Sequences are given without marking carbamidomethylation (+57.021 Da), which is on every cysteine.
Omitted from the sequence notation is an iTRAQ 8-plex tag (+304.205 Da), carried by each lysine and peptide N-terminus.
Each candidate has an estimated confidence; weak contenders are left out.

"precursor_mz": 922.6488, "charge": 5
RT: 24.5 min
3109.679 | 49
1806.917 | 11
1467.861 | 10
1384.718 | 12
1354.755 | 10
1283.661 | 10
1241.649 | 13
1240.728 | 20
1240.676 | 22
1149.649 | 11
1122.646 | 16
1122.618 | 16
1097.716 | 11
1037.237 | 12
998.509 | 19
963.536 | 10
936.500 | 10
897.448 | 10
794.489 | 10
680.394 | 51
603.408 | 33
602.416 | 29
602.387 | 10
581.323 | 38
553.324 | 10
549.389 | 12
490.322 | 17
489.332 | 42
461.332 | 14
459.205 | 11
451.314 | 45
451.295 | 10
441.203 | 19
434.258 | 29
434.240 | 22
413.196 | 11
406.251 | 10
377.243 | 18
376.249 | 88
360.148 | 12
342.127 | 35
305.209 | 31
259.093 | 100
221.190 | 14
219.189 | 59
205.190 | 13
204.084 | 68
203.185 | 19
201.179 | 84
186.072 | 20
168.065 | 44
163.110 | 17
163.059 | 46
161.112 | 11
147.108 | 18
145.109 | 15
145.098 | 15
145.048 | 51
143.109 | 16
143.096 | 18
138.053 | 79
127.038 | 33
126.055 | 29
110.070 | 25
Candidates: unknown

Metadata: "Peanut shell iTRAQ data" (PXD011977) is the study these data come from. The sample under study is from Arachis hypogaea. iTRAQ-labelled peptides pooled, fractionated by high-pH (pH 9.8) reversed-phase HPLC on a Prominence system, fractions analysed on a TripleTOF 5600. Conditions of this sample: run type: fraction series; material: shell; extract: high-pH reversed-phase peptide fraction; itraq channels: mixed treatment conditions. For digestion, trypsin was used. Recorded on TripleTOF 5600.